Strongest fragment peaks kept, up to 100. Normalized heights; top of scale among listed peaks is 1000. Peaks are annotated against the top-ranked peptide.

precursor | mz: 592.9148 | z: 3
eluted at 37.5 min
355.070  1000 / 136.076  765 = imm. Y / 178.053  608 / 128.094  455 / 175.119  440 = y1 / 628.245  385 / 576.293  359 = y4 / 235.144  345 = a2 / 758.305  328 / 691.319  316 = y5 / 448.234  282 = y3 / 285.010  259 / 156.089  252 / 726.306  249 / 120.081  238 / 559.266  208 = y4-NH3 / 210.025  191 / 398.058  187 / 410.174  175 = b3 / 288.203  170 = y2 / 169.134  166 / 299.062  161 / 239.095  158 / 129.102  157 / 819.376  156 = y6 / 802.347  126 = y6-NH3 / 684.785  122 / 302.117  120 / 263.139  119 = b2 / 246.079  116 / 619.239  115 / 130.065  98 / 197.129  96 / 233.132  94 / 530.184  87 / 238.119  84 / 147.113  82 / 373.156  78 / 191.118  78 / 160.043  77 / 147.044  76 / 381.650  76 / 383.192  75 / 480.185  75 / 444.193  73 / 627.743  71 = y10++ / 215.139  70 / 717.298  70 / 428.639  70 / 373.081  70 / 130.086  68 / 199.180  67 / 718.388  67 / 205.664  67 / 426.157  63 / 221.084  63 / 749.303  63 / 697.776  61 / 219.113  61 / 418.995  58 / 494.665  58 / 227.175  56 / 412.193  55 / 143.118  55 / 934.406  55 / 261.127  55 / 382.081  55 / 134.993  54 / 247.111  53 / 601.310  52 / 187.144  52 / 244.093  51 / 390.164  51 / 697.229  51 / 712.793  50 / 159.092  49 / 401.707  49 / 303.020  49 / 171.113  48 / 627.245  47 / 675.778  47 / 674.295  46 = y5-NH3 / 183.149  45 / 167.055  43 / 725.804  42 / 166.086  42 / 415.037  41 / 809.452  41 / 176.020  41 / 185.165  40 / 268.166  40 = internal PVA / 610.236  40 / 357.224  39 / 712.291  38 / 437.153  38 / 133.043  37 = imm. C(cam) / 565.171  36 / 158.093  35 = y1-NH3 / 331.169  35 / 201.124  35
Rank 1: YVM[Oxidation]LPVADQDQC[Carbamidomethyl]IR with an iron(III) ion in place of three protons (+52.911 Da); the site is not settled 90%
From protein: Haptoglobin (HP, P00738) | Location: 298-311 | Organism: Homo sapiens | Observed mass: 1775.723 Da

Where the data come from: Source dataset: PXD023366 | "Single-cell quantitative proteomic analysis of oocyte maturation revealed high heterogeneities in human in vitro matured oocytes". The analysed material came from Homo sapiens. The sample: material: oocyte (single cell); time: germinal vesicle stage; treatment: none (immature). Enzymatic digestion was performed using trypsin. Setup: Q Exactive HF, HCD.